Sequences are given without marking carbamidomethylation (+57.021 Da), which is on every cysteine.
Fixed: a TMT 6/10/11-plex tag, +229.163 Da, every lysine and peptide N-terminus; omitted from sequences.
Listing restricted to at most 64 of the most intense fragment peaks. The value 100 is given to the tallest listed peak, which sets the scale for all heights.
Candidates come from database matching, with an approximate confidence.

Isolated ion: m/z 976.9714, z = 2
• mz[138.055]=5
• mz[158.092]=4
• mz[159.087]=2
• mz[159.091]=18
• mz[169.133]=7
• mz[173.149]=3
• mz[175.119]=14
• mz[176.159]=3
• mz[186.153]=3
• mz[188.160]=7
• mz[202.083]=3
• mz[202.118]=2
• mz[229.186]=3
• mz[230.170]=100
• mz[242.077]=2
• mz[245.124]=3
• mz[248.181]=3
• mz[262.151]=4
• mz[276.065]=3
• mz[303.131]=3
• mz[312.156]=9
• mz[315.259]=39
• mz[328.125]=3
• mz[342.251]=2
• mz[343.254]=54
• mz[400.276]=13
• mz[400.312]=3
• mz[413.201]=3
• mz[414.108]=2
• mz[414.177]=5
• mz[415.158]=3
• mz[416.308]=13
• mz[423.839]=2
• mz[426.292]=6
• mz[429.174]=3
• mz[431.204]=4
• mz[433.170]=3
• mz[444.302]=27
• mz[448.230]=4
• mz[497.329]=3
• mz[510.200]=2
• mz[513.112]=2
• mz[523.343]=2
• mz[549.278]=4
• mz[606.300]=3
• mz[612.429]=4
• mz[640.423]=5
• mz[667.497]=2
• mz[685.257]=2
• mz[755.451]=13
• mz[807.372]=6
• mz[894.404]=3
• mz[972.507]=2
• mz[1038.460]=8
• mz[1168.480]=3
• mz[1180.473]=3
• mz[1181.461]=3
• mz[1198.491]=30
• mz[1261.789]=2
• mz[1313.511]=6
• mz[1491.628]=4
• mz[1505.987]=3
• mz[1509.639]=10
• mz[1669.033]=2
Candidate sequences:
- LTPVDCGSSGGSGTWSR, very high
Monoisotopic mass: 1951.9261 Da
Share of listed intensity explained: 80%
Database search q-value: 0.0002
Taxon: Rattus norvegicus
Observed mass: 1951.928 Da
Order taken from the database: P3-V4, G10-S12
Fragment annotation: 158.092 [y1-NH3], 159.091 [imm(W)], 175.119 [y1], 202.083 [int. SGG], 230.170 [cleaved tag], 245.124 [y2-NH3], 262.151 [y2], 276.065 [int. DC], 303.131 [int. GSGT], 312.156 [int. PVD], 315.259 [a1], 343.254 [b1], 413.201 [int. TPVD], 416.308 [a2], 426.292 [b2-H2O], 431.204 [y3-NH3], 444.302 [b2], 448.230 [y3], 523.343 [b3-H2O], 549.278 [y4], 606.300 [y5], 612.429 [a4], 640.423 [b4], 755.451 [b5], 807.372 [y8], 894.404 [y9], 972.507 [b7], 1038.460 [y11], 1180.473 [y12-H2O], 1181.461 [y12-NH3], 1198.491 [y12], 1313.511 [y13], 1491.628 [y15-H2O], 1509.639 [y15]

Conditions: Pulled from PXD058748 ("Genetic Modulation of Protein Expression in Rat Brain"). The specimen is from Rattus norvegicus. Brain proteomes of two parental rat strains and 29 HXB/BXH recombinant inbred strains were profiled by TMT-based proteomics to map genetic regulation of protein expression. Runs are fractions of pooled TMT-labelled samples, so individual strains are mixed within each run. Sample conditions: material: whole brain. Digestion of the proteins employed trypsin. The peptide ions were fragmented by HCD; the mass spectrometer was Orbitrap Fusion.